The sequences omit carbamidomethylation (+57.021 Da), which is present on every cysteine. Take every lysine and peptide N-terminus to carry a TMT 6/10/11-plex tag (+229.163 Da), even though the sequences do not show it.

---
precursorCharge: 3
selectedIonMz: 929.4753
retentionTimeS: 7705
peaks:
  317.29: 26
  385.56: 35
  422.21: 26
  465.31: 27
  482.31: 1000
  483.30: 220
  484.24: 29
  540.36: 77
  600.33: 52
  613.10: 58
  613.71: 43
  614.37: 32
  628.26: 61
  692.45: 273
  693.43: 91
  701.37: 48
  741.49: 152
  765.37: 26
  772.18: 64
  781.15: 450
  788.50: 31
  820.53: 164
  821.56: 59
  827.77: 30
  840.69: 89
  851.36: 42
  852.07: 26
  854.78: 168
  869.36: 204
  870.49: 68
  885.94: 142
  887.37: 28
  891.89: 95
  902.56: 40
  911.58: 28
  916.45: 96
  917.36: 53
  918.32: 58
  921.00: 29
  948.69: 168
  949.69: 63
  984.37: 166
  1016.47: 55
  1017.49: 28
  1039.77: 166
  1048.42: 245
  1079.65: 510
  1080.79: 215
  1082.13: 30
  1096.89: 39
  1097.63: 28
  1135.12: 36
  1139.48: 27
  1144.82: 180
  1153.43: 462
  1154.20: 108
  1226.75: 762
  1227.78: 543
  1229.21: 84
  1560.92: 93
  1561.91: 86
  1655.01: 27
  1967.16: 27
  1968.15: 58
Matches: {"SPWTSQYFPTNDGQGAQPIPPLR": "very high"}
Elemental formula: C124[13C]4H189N32[15N]O37 | Intensity explained: 74% | Bonds covered: 13 of 22 | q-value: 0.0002 | Protein: F-actin-capping protein subunit beta (PAPYR_4330, A0ABQ8UK54) | Residues: 72-94 | Organism: Paratrimastix pyriformis | Neutral mass: 2785.404 Da | Stretches of unproven order: P2-W3, P9-D12, G13-G15, P20-R23
Annotated peaks: y(4) = 482.31, b(8) = 1226.75, b(8) M+1 = 1227.78, b(7) = 1079.65, b(19)(2+) = 1153.43, y(15)(2+) = 781.15, y(6) = 692.45, b(17)(2+) = 1048.42, y(4) M+1 = 483.30, b(7) M+1 = 1080.79, y(9) or b(15)(2+) = 948.69, y(16)(2+) = 854.78, b(16)(2+) = 984.37, y(7) = 820.53, b(6) = 916.45, y(8) = 891.89, y(15) = 1560.92, y(6) M+1 = 693.43, y(15) M+1 = 1561.91, y(15)-H2O(2+) = 772.18, y(7) M+1 = 821.56, b(6) M+1 = 917.36, b(3) = 600.33, b(4) = 701.37, b(18)(2+) = 1096.89, b(5) = 788.50, b(12)(2+) = 827.77, y(4)-NH3 = 465.31, b(16) = 1967.16, b(1) = 317.29

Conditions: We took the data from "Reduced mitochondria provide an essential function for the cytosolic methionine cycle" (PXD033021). The sample was sourced from Paratrimastix pyriformis. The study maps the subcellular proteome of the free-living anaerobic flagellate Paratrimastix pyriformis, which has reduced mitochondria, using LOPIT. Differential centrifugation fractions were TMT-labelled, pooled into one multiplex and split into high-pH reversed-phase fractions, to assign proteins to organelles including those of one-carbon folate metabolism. Sample conditions: material: cells; tmt channels: differential centrifugation subcellular fractions (LOPIT). Proteins were cut into peptides with trypsin. Note that the data were acquired on Orbitrap Fusion with CID fragmentation. Expect fragment mass errors of up to 0.5 m/z.